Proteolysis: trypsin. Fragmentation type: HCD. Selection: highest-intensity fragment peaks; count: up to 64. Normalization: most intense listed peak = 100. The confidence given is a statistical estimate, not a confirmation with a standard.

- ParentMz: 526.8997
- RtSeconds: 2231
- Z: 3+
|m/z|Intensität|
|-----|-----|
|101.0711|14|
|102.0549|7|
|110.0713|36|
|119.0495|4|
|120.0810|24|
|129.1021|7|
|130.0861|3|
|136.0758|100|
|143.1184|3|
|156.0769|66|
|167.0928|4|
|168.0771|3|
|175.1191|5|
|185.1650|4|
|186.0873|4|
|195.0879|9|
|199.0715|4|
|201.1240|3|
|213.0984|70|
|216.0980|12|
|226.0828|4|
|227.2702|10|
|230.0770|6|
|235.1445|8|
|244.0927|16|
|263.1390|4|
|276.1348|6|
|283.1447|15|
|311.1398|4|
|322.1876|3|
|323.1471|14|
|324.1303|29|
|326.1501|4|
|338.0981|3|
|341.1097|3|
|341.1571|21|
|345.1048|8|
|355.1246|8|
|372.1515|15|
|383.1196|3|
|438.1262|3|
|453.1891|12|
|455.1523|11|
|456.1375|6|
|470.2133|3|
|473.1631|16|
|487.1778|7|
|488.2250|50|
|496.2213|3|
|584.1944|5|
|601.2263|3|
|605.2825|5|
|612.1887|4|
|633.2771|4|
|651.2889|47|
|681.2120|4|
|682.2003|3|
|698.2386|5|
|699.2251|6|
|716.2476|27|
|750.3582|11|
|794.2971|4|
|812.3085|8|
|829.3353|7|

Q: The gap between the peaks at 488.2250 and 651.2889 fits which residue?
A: gap=163.0639; residue=tyrosine (Y); residue mass=163.0633

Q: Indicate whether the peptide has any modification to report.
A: The answer is no.

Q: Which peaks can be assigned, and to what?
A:
156.08 y1
213.10 y2
341.16 y3
488.23 y4
651.29 y5
326.15 y5++
750.36 y6
244.09 b2
372.15 b3
487.18 b4
601.23 b6
716.25 b7
829.34 b8
195.09 y2-H2O
323.15 y3-H2O
324.13 y3-NH3
470.21 y4-H2O
226.08 b2-H2O
355.12 b3-NH3
584.19 b6-NH3
698.24 b7-H2O
699.23 b7-NH3
812.31 b8-NH3
216.10 a2
186.09 QG internal
230.08 DGG internal
235.14 VY-CO internal
263.14 VY internal
276.13 FQ internal
283.14 YF-CO internal
311.14 YF internal
345.10 DGGD internal
496.22 YFQG internal
101.07 imm(Q)
102.05 imm(E)
110.07 imm(H)
120.08 imm(F)
136.08 imm(Y)

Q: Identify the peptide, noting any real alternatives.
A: NEQDGGDLVYFQGH
Confidence in the match: 99%

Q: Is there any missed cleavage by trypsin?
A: Missed sites: 0.